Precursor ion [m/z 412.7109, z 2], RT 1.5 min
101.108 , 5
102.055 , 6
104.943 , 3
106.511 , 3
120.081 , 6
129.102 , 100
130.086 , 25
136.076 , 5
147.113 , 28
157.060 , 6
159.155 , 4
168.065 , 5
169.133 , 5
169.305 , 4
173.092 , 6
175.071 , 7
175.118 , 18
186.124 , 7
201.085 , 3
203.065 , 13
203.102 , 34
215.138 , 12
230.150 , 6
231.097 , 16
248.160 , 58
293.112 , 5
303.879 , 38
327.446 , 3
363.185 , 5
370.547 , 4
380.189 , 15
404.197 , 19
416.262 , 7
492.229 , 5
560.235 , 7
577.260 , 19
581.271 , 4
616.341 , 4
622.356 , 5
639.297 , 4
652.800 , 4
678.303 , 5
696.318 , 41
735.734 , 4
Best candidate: KGFEDTK, probability 99%
Mass error: -0.4 ppm
Intensity explained: 59%
Bonds covered: 6 of 6
Taxon: Homo sapiens
Precursor neutral mass: 823.407 Da
Fragment ions:
m/z 147.113: y1
m/z 248.160: y2
m/z 363.185: y3
m/z 492.229: y4
m/z 639.297: y5
m/z 696.318: y6
m/z 186.124: b2
m/z 577.260: b5
m/z 678.303: b6
m/z 129.102: y1-H2O
m/z 130.086: y1-NH3
m/z 230.150: y2-H2O
m/z 560.235: b5-NH3
m/z 101.108: a1
m/z 404.197: p-NH3^2+
m/z 102.055: E immonium
m/z 120.081: F immonium

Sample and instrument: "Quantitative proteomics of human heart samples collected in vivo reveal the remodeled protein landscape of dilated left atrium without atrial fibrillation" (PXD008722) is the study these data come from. The biological material was derived from Homo sapiens. The sample: material: right atrium biopsy; clinical group: mitral valve regurgitation; fraction: 5. Digestion protease: trypsin. Spectra were acquired by HCD fragmentation; the instrument was Q Exactive.